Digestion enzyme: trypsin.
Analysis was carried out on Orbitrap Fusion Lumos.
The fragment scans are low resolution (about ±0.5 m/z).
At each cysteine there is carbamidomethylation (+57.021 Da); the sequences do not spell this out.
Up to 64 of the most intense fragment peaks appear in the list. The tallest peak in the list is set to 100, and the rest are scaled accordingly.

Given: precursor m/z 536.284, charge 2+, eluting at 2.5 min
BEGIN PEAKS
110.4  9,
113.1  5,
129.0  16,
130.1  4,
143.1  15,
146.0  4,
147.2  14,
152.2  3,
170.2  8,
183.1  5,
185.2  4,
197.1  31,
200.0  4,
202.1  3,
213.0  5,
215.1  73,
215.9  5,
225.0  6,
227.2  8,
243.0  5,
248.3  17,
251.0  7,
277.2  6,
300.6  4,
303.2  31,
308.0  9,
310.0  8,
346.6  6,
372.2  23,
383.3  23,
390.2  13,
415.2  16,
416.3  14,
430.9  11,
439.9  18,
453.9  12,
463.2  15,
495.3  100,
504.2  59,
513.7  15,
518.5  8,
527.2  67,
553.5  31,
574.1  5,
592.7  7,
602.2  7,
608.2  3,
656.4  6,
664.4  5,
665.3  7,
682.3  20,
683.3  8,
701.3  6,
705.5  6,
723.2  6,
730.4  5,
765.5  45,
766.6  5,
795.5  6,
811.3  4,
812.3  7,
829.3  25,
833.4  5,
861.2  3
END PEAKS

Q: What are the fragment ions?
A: 147.2 = y1 +K | 303.2 = y2 +R | 553.5 = y4 +HI | 277.2 = y4 2+ | 682.3 = y5 +E | 829.3 = y6 +M[+15.9949] | 415.2 = y6 2+ | 243.0 = b2 +EI | 390.2 = b3 +M[+15.9949] | 656.4 = b5 +EH | 129.0 = y1-H2O | 664.4 = y5-H2O | 665.3 = y5-NH3 | 812.3 = y6-NH3 | 225.0 = b2-H2O | 372.2 = b3-H2O | 215.1 = a2 | 527.2 = p-H2O 2+ | 683.3 = y5 M+1

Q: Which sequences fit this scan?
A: EIM[+15.9949]EHIRK, 0.99

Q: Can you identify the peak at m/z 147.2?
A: m/z: 147.2 | Ion: y1 | Description: the last residue (K), charge 1+

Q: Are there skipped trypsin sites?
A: Uncut after R7; total 1.